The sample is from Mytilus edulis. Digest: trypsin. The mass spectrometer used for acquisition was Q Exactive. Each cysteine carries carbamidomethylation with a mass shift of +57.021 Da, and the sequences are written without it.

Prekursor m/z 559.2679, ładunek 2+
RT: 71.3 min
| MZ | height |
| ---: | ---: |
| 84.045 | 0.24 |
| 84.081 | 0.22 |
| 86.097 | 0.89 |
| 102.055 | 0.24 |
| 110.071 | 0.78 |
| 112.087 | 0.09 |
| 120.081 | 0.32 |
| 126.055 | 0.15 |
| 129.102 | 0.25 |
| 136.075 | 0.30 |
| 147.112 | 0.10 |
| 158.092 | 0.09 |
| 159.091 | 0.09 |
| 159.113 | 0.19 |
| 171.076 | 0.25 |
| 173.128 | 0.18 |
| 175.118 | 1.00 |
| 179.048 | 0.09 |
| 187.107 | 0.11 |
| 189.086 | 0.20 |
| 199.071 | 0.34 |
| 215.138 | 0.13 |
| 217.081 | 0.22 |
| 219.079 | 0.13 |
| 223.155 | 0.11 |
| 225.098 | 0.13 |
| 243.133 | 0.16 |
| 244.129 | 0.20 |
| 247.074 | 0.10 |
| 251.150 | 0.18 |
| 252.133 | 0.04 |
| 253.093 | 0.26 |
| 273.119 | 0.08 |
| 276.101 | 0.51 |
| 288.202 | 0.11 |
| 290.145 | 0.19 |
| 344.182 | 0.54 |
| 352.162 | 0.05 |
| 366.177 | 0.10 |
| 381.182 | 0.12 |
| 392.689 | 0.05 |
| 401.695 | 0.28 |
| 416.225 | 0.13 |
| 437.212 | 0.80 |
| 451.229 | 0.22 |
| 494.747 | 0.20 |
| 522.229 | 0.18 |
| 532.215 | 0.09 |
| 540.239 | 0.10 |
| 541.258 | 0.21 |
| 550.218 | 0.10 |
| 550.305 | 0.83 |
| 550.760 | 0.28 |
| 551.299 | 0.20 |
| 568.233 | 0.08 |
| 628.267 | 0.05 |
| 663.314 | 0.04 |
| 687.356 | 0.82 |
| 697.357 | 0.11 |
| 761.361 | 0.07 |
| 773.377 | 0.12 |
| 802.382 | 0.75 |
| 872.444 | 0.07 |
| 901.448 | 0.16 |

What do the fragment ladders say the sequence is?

Precursor m/z 559.2679 at 2+ works out to 1116.521 Da neutral mass.

y series (read from the C-terminus; start 19.018, water plus a proton):
y1 175.118: +156.100 = R
y2 290.145: +115.027 = D
y3 437.212: +147.067 = F
y5 687.356: +250.144 = a gap, perhaps H + L/I
y6 802.382: +115.026 = D
y7 901.448: +99.066 = V
Delta mass, final y ion to intact peptide (MH+): 216.08 = a gap, perhaps D + T, or E + S

Reading the b ions from the N-terminus, with a proton (1.007) as the start:
b2 217.081: +216.074 = a gap, perhaps D + T, or E + S
b ion 568.233: +351.152 = a gap of unknown composition

From b 568.233, y 687.356 and the neutral mass: 137.05 = H
From b 568.233, y 437.212 and the neutral mass: 113.09 = L/I

Combined: <216.074>VDHLFDR. These steps give only the mass of each gap. L stands for leucine or isoleucine, which have the same mass.

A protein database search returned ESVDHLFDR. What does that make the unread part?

Gap 216.074 -> ES (216.075)
Whole peptide: calculated 1116.520 Da, measured 1116.521.

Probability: 99%
Assignments: y1 (175.12), y2 (290.15), y3 (437.21), y5 (687.36), y5^2 (344.18), y6 (802.38), y6^2 (401.70), y7 (901.45), y7^2 (451.23), y8^2 (494.75), b2 (217.08), b5 (568.23), y1-NH3 (158.09), y2-NH3 (273.12), y6-H2O^2 (392.69), b2-H2O (199.07), b6-H2O (663.31), a1 (102.06), a2 (189.09), a5 (540.24), int. SV-CO (159.11), int. SV (187.11), int. HL-CO (223.16), int. DH-CO (225.10), int. HL (251.15), int. DH (253.09), int. VDH (352.16), int. DHL (366.18), E-H2O immonium (84.05), L/I immonium (86.10), H immonium (110.07), R-NH3 immonium (112.09), F immonium (120.08)